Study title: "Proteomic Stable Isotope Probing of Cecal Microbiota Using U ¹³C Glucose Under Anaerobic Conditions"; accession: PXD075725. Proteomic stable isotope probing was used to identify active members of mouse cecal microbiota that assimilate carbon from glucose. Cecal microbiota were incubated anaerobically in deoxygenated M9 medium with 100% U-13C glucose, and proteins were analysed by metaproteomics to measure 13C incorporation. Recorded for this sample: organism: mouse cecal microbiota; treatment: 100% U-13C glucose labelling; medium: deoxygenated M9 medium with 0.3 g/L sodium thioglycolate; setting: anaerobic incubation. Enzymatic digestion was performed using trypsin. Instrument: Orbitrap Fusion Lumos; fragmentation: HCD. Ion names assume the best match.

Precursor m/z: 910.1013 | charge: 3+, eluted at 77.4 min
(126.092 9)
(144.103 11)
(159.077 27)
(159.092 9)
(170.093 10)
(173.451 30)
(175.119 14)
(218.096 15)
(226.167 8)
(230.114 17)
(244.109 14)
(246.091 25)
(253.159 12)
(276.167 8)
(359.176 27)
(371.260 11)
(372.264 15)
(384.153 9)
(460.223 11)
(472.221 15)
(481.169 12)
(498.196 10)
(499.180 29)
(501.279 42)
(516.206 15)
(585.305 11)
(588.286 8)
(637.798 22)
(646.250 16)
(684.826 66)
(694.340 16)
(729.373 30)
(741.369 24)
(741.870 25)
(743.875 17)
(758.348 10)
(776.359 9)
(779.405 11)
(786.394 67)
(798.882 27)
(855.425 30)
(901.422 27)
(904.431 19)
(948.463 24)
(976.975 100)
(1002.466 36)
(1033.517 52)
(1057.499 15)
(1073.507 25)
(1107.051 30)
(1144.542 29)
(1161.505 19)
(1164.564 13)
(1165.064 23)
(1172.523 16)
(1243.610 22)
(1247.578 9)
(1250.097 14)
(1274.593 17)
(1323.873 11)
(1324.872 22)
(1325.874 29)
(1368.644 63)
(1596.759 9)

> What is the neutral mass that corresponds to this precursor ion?
2727.282 Da, calculated as (m/z − 1.00728) × 3.

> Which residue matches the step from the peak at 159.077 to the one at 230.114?
The separation is 71.037, consistent with alanine (A) at residue mass 71.037.

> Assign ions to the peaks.
ion	m/z
y1 +R	175.119
y6	779.405
y8 +YD	1057.499
y9 +D	1172.523
y11 +PV	1368.644
y11 2+	684.826
y12 2+ +L	741.369
y13 +D	1596.759
y13 2+	798.882
y14 2+ +I	855.425
y15 2+ +W	948.463
y16 2+ +G	976.975
y17 2+ +L	1033.517
y18 2+ +F	1107.051
y19 2+ +D	1164.564
y21 2+ +GN	1250.097
b2 +TG	159.077
b3 +A	230.114
b6 +GND	516.206
b8 +FL	776.359
b12	1247.578
b5-NH3	384.153
b6-H2O	498.196
b6-NH3	499.180
b7-NH3	646.250
b8-H2O	758.348
p-NH3 3+	904.431
int. GW	244.109
int. GWID	472.221
imm. W	159.092
y12 2+ 13C	741.870
y19 2+ 13C	1165.064

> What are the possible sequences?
{"TGAGNDFLGWIDLPVDYDKEEFAR": "confident"}
Probable co-eluting peptide: NMITGAAQMDGAILVVAATDGPMPQTR (3+), giving b2 246.091, y2 276.167, b3 359.176, b4 460.223, y4 501.279, b6 588.286, y6 729.373, y7 786.394, y8 901.422, y9 1002.466, y10 1073.507, y11 1144.542, b12 1161.505, y12 1243.610, b13 1274.593